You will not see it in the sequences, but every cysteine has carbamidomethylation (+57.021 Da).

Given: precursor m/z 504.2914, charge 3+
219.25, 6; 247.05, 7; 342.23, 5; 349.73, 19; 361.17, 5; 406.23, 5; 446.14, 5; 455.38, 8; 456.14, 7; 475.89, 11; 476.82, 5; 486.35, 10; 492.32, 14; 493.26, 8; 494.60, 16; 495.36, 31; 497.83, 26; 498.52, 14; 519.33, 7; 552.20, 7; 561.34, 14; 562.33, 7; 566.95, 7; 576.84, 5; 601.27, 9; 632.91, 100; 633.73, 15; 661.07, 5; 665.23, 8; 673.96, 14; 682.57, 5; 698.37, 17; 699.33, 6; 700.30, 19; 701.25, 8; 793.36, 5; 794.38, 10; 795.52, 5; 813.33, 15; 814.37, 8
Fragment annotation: 361.17 [y3], 561.34 [y5], 698.37 [y6], 349.73 [y6^2], 406.23 [y7^2], 601.27 [b5], 700.30 [b6], 813.33 [b7], 475.89 [b8^2], 519.33 [b9^2], 673.96 [b12-18^2], 498.52 [precursor-18^3], 562.33 [y5 isotope], 701.25 [b6 isotope], 814.37 [b7 isotope]
Best hit: LRDSEVLHSLLTK (0.99)
Mods: none; Chemical formula: C66H115N19O21; Matched intensity: 34%; Backbone bonds with an ion: 6 of 12; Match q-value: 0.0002

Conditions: This one is from Ceratopteris richardii. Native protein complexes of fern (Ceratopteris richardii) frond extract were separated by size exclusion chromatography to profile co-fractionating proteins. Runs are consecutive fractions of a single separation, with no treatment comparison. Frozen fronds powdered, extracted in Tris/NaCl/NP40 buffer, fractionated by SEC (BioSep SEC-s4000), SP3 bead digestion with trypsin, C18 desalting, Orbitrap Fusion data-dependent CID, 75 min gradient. The peptides come from proteins digested with trypsin. Acquisition instrument: Orbitrap Fusion. Fragment masses are of low resolution, good to about 0.5 m/z.